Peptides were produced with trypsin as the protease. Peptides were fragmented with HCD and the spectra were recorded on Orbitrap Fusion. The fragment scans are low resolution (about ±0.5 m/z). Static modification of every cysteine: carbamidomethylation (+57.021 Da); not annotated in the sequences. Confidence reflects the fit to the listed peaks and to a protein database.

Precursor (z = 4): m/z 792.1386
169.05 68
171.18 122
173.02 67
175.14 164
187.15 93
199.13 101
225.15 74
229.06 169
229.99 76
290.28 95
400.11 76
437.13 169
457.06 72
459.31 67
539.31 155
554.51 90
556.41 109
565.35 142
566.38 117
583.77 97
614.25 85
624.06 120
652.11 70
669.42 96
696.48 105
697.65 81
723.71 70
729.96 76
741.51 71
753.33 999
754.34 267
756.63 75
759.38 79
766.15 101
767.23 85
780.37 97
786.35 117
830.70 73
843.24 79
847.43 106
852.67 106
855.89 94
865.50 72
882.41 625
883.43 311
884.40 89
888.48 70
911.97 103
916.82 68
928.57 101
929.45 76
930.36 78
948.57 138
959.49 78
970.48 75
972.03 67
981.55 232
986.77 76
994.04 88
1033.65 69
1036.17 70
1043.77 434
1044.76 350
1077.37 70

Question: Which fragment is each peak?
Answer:
y(1) 175.14
y(2) 290.28
y(3) 437.13
y(4) 565.35
y(5) 696.48
y(6) 753.33
y(7) 882.41
y(8) 981.55
b(4) 400.11
b(5) 457.06
b(6) 556.41
b(7) 669.42
b(20)^2 1043.77
b(6)-NH3 539.31
y(6) 13C 754.34
y(7) 13C 883.43

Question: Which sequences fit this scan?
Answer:
1) VGNEGVITVEEAKTAETELDVVEGMQFDR 99%

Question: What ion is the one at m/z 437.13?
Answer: m/z 437.13 represents y(3), namely the last 3 residues (FDR), charge 1+.

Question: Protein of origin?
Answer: Chaperonin GroEL (groEL, A0A1S1NYT7), residues 169 to 197; the same sequence is also encoded elsewhere (other genes: 2).

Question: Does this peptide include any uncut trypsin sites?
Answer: No cut occurred after K13, so the count is 1.

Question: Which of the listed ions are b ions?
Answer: b4, b5, b6, b7 and b20.